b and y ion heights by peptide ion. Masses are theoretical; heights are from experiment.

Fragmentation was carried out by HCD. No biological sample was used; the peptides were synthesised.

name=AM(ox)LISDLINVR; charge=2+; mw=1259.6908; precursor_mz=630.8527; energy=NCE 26
Peak m/z	rel. int.	assignment
175.119	70	y1
219.080	999	b2
274.187	40	y2
332.164	909	b3
388.230	150	y3
445.248	190	b4
501.314	90	y4
521.816	20	y9²⁺
532.280	20	b5
595.334	40	y10²⁺
614.398	70	y5
647.307	20	b6
729.425	80	y6
760.391	20	b7
816.457	480	y7
929.541	240	y8
1042.625	150	y9
END

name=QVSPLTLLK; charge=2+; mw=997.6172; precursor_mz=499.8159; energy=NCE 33
Peak m/z	rel. int.	assignment
147.113	430	y1
228.134	140	b2
260.197	250	y2
315.166	40	b3
342.736	669	y6²⁺
373.281	170	y3
386.252	160	y7²⁺
474.329	350	y4
587.413	290	y5
684.465	709	y6
771.497	999	y7
870.566	70	y8
END

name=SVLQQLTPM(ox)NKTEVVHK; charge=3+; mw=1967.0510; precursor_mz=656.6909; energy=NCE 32
Peak m/z	rel. int.	assignment
147.113	200	y1
187.108	779	b2
284.172	390	y2
300.192	170	b3
383.240	120	y3
428.250	70	b4
477.772	20	y8²⁺
482.309	60	y4
551.290	250	y9²⁺
556.309	30	b5
599.816	999	y10²⁺
611.351	50	y5
650.340	440	y11²⁺
669.393	20	b6
706.882	230	y12²⁺
712.399	130	y6
770.911	380	y13²⁺
834.941	150	y14²⁺
840.494	40	y7
891.483	200	y15²⁺
954.537	60	y8
1101.572	30	y9
1198.625	240	y10
1299.673	70	y11
1412.757	30	y12
END

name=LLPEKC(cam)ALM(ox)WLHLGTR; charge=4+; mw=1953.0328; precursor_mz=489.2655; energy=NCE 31
Peak m/z	rel. int.	assignment
175.119	70	y1
227.175	300	b2
276.167	20	y2
292.169	160	y5²⁺
333.188	190	y3
348.711	40	y6²⁺
441.751	70	y7²⁺
446.272	260	y4
501.264	140	y12³⁺
503.597	10	b12³⁺
515.269	100	y8²⁺
541.291	20	b13³⁺
544.278	80	y13³⁺
560.298	10	b14³⁺
571.811	80	y9²⁺
576.629	999	y14³⁺
583.331	420	y5
607.329	70	y10²⁺
614.324	20	y15³⁺
687.344	200	y11²⁺
696.415	130	y6
751.392	200	y12²⁺
815.913	60	y13²⁺
864.440	30	y14²⁺
882.494	130	y7
1029.530	30	y8
1142.614	10	y9
END

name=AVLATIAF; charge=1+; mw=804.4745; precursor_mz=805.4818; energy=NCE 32
Peak m/z	rel. int.	assignment
166.086	47	y1
171.113	312	b2
237.123	156	y2
284.197	999	b3
355.234	453	b4
456.282	562	b5
569.366	78	b6
640.403	62	b7
END

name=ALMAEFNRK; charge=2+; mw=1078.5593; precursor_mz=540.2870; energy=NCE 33
Peak m/z	rel. int.	assignment
147.113	110	y1
185.128	619	b2
282.666	10	y4²⁺
303.214	20	y2
316.169	180	b3
347.188	50	y5²⁺
382.706	240	y6²⁺
387.206	40	b4
417.257	80	y3
448.226	649	y7²⁺
504.768	170	y8²⁺
564.325	370	y4
693.368	500	y5
764.405	999	y6
895.445	869	y7
933.461	20	b8
1008.530	20	y8
END

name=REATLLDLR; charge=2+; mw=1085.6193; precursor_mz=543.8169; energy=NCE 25
Peak m/z	rel. int.	assignment
175.119	70	y1
288.203	959	y2
571.320	10	b5
684.404	40	b6
799.431	999	b7
801.483	30	y7
912.515	70	b8
930.525	60	y8
END

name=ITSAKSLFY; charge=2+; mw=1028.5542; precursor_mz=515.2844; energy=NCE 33
Peak m/z	rel. int.	assignment
182.081	999	y1
215.139	779	b2
294.671	10	b6²⁺
302.171	30	b3
329.150	410	y2
373.208	40	b4
442.234	50	y3
501.303	60	b5
529.266	20	y4
588.335	440	b6
657.361	310	y5
701.419	190	b7
728.398	210	y6
815.430	929	y7
848.488	110	b8
916.477	559	y8
END